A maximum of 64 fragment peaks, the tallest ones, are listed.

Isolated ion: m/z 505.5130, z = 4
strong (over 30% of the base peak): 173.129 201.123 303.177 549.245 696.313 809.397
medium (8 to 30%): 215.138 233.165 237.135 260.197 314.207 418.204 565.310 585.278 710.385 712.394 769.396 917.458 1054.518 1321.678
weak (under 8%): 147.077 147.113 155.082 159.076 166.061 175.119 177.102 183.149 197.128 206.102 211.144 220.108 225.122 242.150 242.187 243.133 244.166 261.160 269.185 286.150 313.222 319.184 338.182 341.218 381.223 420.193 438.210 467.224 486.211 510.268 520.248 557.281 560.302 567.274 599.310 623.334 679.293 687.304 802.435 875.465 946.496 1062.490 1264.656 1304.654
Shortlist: {"VHSNFLGPLHDLEANDLK": 0.99}
Modified residues: none | Theoretical neutral mass: 2018.0221 Da | Mass error: +0.4 ppm | Bonds covered: 11 of 17 | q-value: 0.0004 | From protein: Uncharacterized protein (NEMVEDRAFT_v1g160716, A7RMW0) | Observed mass: 2018.023 Da | Residues the ladder does not order: V1-H2, S3-N4, P8-L9, L12-E13, A14-D16
Annotated peaks: y1 (147.113) | b2 (237.135) | y2-H2O (242.187) | y2 (260.197) | b4 (438.210) | a5 (557.281) | y5 (560.302) | b5 (585.278) | y7 (802.435) | y8 (917.458) | y9 (1054.518) | y11 (1264.656) | y12-NH3 (1304.654) | y12 (1321.678)

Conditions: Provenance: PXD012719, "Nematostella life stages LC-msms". The sample was prepared from Nematostella vectensis. The digesting enzyme was trypsin. Spectra from Q Exactive. Fragment m/z values are singly charged equivalents where a charge could be assigned, and as recorded otherwise.